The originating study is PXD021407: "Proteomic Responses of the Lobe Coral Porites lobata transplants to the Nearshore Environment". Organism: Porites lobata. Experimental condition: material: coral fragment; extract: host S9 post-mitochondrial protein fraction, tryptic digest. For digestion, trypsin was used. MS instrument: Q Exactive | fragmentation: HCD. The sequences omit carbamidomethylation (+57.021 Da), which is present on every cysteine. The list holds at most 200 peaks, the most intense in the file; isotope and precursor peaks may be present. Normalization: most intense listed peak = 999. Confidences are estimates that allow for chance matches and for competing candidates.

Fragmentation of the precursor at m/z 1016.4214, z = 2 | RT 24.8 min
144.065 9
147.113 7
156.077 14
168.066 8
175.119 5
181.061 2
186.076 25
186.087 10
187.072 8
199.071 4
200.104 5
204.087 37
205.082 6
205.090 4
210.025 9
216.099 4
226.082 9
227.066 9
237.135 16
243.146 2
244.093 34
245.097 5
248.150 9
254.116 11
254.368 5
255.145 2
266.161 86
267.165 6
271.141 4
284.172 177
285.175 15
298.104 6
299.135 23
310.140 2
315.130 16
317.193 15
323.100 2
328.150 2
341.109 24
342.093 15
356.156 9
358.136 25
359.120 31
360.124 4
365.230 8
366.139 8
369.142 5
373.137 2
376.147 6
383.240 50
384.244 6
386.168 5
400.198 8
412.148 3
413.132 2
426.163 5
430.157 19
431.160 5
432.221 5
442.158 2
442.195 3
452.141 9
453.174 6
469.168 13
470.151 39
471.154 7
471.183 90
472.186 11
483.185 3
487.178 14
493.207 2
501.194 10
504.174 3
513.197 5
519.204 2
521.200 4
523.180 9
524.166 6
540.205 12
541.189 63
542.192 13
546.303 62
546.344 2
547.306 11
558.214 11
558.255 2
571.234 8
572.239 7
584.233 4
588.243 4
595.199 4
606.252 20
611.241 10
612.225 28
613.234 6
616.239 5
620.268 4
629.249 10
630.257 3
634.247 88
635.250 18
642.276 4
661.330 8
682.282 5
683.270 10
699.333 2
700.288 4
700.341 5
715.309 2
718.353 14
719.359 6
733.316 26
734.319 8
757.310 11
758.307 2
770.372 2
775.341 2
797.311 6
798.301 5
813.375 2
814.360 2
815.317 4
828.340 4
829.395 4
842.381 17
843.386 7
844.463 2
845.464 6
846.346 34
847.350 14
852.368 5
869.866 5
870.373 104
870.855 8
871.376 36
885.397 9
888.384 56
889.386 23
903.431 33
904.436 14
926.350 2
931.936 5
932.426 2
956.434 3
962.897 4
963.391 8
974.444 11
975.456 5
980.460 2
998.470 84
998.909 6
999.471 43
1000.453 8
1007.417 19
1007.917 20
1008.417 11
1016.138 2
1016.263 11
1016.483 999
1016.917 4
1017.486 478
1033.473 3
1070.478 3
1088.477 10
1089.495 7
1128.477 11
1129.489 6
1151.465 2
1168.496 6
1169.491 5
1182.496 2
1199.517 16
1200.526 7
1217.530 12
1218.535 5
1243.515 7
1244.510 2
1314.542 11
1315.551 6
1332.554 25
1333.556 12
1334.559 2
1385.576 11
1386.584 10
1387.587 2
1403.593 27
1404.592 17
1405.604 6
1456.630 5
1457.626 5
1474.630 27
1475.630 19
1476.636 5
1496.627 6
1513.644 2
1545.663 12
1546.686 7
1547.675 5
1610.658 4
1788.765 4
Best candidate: QDDQAAADENKPTENEADA, 99%
Modified residues: none | Molecular formula: C79H122N24O39 | Theoretical neutral mass: 2030.8301 Da | Precursor mass error: -0.9 ppm | Intensity explained: 22% | Bond coverage: 13 of 18 | Protein match: Failed axon connections protein (PLOB_00025530, A0ABN8NQE3) | Residues: 37-55 | Observed mass: 2030.828 Da | Stretches of unproven order: Q1-D2, T13-E14, N15-A17, D18-A19
Fragment assignments:
| m/z | ion |
|---|---|
| 541.189 | b5-NH3 |
| 470.151 | b4-NH3 |
| 846.346 | y8 |
| 244.093 | b2 |
| 359.120 | b3 |
| 612.225 | b6-NH3 |
| 1474.630 | y14 |
| 1403.593 | y13 |
| 1332.554 | y12 |
| 341.109 | b3-H2O |
| 1007.917 | parent-H2O²⁺ iso1 |
| 1475.630 | y14 iso1 |
| 430.157 | internal DDQA |
| 1007.417 | parent-H2O²⁺ |
| 1404.592 | y13 iso1 |
| 1199.517 | y11-H2O |
| 315.130 | internal DQA |
| 342.093 | b3-NH3 |
| 487.178 | b4 |
| 847.350 | y8 iso1 |
| 542.192 | b5-NH3 iso1 |
| 469.168 | b4-H2O |
| 1545.663 | y15 |
| 1217.530 | y11 |
| 540.205 | b5-H2O |
| 1333.556 | y12 iso1 |
| 1385.576 | y13-H2O |
| 974.444 | y9 |
| 1314.542 | y12-H2O |
| 558.214 | b5 |
| 1008.417 | parent-H2O²⁺ iso2 |
| 683.270 | b7-NH3 |
| 501.194 | y5-H2O |
| 1088.477 | y10 |
| 629.249 | b6 |
| 611.241 | b6-H2O |
| 1386.584 | y13-H2O iso1 |
| 226.082 | b2-H2O |
| 227.066 | b2-NH3 |
| 963.391 | b18-NH3²⁺ |
| 187.072 | y2-H2O |
| 571.234 | internal PTENE |
| 471.154 | b4-NH3 iso1 |
| 1200.526 | y11-H2O iso1 |
| 1315.551 | y12-H2O iso1 |
| 613.234 | b6-NH3 iso1 |
| 205.082 | y2 |
| 1168.496 | b11-H2O |
| 797.311 | b8-H2O |
| 1496.627 | b14-NH3 |
| 1405.604 | y13 iso2 |
| 1169.491 | b11-H2O iso1 |
| 245.097 | b2 iso1 |
| 869.866 | b16-H2O²⁺ |
| 1218.535 | y11 iso1 |
| 682.282 | b7-H2O |
| 1457.626 | y14-H2O iso1 |
| 1476.636 | y14 iso2 |
| 386.168 | internal DQAA |
| 431.160 | internal DDQA iso1 |
| 975.456 | y9 iso1 |
| 1456.630 | y14-H2O |
| 962.897 | b18-H2O²⁺ |
| 360.124 | b3 iso1 |
| 642.276 | b12²⁺ |
| 216.099 | a2 |
| 828.340 | y8-H2O |
| 1788.765 | y17 |
| 271.141 | internal QAA |
| 815.317 | b8 |
| 700.288 | b7 |
| 1610.658 | b15-NH3 |
| 956.434 | y9-H2O |
| 442.195 | internal PTEN |
| 630.257 | b6 iso1 |
| 1070.478 | y10-H2O |
| 926.350 | b9-H2O |
| 1513.644 | b14 |
| 1334.559 | y12 iso2 |
| 373.137 | internal ENE |
| 310.140 | internal PTE-H2O |
| 1387.587 | y13-H2O iso2 |
| 519.204 | y5 |
| 328.150 | internal PTE |